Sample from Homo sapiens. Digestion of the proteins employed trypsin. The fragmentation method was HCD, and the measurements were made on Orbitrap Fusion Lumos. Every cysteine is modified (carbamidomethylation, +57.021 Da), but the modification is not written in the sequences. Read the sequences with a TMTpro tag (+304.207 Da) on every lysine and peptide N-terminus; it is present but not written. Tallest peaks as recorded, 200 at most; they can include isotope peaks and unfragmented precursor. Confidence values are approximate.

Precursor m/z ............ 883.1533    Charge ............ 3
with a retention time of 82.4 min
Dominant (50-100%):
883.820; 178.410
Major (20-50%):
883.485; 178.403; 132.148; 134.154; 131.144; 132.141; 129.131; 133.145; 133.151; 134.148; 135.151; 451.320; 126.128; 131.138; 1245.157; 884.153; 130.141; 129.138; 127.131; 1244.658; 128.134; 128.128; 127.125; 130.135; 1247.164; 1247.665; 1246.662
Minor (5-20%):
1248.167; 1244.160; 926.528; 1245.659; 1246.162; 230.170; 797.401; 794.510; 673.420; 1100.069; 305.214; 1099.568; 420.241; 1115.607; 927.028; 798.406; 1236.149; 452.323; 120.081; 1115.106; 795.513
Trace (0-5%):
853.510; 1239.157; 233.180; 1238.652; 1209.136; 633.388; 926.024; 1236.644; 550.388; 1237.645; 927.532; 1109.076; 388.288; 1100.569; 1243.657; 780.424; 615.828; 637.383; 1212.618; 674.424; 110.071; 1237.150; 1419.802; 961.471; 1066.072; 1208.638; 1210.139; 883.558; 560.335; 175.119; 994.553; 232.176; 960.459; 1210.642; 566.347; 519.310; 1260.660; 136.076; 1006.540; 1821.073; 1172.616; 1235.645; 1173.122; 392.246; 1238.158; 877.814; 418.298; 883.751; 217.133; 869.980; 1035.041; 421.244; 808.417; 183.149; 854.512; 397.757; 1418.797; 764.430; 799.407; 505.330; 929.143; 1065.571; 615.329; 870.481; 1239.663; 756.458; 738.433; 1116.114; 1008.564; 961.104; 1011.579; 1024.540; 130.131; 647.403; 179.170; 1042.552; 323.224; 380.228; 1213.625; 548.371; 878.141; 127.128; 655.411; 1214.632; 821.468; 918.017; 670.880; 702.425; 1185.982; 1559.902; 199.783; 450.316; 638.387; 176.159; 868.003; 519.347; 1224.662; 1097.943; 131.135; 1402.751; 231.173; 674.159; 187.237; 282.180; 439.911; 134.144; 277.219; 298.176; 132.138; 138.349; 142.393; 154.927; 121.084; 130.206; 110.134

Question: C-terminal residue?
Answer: K = lysine.

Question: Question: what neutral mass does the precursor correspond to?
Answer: Taking the proton mass 1.00728 off the m/z and then multiplying by 3 gives 2646.438 Da.

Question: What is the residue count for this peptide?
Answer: The peptide is 17 residues long.

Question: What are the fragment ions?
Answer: reporter (126.128) | reporter (127.125) | reporter (127.128) | reporter (127.131) | reporter (128.128) | reporter (128.134) | reporter (129.131) | reporter (129.138) | reporter (130.131) | reporter (130.135) | reporter (130.141) | reporter (131.135) | reporter (131.138) | reporter (131.144) | reporter (132.138) | reporter (132.141) | reporter (132.148) | reporter (133.145) | reporter (133.151) | reporter (134.144) | reporter (134.148) | reporter (134.154) | reporter (135.151) | Y immonium (136.076) | cleaved tag (305.214) | a(1) (392.246) | b(1) (420.241) | b(1) iso1 (421.244) | y(1) (451.320) | y(1) iso1 (452.323) | b(2) (519.310) | y(2) (566.347) | b(7)++ (615.329) | y(3) (637.383) | y(3) iso1 (638.387) | b(4) (797.401) | b(4) iso1 (798.406) | b(4) iso2 (799.407) | b(13)++ (926.024) | b(5) (960.459) | y(6)-H2O (1006.540) | y(6) (1024.540) | b(7)-NH3 (1212.618) | b(7)-NH3 iso1 (1213.625) | b(7)-NH3 iso2 (1214.632) | y(10) (1418.797) | y(10) iso1 (1419.802)

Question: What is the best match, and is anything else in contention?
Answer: DVYDYLRPIALNLCADK (99%)

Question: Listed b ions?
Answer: b1, b2, b4, b5, b7 and b13.

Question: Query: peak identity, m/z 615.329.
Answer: The identity of the m/z 615.329 peak is b(7)++: the first 7 residues (DVYDYLR), charge 2+.